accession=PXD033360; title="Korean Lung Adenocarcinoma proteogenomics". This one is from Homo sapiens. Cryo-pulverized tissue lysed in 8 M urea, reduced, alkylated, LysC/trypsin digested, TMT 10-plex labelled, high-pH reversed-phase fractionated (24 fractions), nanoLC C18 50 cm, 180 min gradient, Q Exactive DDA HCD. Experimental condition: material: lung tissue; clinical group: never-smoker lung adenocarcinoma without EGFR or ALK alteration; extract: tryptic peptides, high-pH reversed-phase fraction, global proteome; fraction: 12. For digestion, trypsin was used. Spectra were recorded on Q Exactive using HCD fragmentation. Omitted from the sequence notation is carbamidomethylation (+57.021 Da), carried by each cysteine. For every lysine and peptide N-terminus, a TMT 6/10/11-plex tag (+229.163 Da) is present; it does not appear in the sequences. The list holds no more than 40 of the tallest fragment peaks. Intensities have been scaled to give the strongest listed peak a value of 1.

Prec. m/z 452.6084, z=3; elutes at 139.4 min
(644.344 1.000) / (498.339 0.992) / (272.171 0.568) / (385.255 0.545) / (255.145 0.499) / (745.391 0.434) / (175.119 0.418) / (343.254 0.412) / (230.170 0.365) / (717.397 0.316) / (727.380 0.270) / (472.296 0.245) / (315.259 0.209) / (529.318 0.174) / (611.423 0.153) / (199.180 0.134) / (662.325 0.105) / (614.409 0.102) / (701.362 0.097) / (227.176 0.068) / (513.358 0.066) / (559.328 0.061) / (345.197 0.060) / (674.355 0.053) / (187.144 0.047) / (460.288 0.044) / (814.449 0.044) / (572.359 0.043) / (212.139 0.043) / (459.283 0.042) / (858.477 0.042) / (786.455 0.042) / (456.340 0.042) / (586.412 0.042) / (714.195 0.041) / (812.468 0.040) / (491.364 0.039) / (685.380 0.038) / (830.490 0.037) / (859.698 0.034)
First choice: LEGDTLIIPR
Assignment confidence: 0.99
Runners-up: none
Modified residues: only the fixed ones; Molecular formula: C58[13C]4H107N14[15N]O18; Calculated monoisotopic mass: 1354.8023 Da; Mass error: +0.8 ppm; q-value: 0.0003; Organism: Homo sapiens; Stretches of unproven order: none
Matched peaks: [(644.344, "b4"), (498.339, "y4"), (272.171, "y2"), (385.255, "y3"), (255.145, "y2-NH3"), (745.391, "b5"), (175.119, "y1"), (343.254, "b1"), (230.170, "tag ion"), (717.397, "a5"), (727.380, "b5-H2O"), (472.296, "b2"), (315.259, "a1"), (529.318, "b3"), (611.423, "y5"), (199.180, "int(LI-CO)"), (227.176, "int(LI)"), (858.477, "b6")]